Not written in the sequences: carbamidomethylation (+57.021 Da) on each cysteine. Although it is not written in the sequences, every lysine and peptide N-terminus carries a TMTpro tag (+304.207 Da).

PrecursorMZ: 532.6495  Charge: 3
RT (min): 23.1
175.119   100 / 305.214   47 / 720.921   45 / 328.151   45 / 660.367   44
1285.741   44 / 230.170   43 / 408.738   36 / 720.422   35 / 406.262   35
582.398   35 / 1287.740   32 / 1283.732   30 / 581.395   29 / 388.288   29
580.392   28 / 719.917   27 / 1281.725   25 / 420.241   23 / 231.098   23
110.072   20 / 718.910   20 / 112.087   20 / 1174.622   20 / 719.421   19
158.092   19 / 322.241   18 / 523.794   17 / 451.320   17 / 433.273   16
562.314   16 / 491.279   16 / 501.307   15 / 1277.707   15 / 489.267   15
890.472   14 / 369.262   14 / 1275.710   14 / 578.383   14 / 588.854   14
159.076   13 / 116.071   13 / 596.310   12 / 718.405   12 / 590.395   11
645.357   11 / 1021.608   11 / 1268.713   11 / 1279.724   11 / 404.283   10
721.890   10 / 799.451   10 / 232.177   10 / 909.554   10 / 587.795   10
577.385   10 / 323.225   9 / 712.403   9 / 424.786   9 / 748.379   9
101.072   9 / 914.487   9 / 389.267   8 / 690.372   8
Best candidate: DAAQEAVKR
Est. probability: 0.99
Modified residues: only the fixed ones
Calculated monoisotopic mass: 1594.9288 Da
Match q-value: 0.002
Peak assignments:
175.119   100 <y1> / 305.214   47 <tag ion> / 720.921   45 <?> / 328.151   45 <?> / 660.367   44 <?>
1285.741   44 <?> / 230.170   43 <?> / 408.738   36 <?> / 720.422   35 <?> / 406.262   35 <?>
582.398   35 <?> / 1287.740   32 <?> / 1283.732   30 <?> / 581.395   29 <?> / 388.288   29 <?>
580.392   28 <?> / 719.917   27 <?> / 1281.725   25 <?> / 420.241   23 <b1> / 231.098   23 <?>
110.072   20 <?> / 718.910   20 <?> / 112.087   20 <R-17 immonium> / 1174.622   20 <?> / 719.421   19 <?>
158.092   19 <y1-17> / 322.241   18 <?> / 523.794   17 <?> / 451.320   17 <?> / 433.273   16 <?>
562.314   16 <b3> / 491.279   16 <b2> / 501.307   15 <?> / 1277.707   15 <?> / 489.267   15 <?>
890.472   14 <?> / 369.262   14 <?> / 1275.710   14 <?> / 578.383   14 <?> / 588.854   14 <y8^2>
159.076   13 <?> / 116.071   13 <?> / 596.310   12 <?> / 718.405   12 <?> / 590.395   11 <y2-17>
645.357   11 <?> / 1021.608   11 <?> / 1268.713   11 <?> / 1279.724   11 <?> / 404.283   10 <?>
721.890   10 <?> / 799.451   10 <?> / 232.177   10 <?> / 909.554   10 <?> / 587.795   10 <?>
577.385   10 <?> / 323.225   9 <?> / 712.403   9 <?> / 424.786   9 <?> / 748.379   9 <?>
101.072   9 <Q immonium> / 914.487   9 <?> / 389.267   8 <y4^2> / 690.372   8 <b4>

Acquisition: The sample was prepared from Arabidopsis thaliana. The sample: material: seedlings; medium: MS solid medium. Digest: trypsin. Acquired on Q Exactive HF with HCD.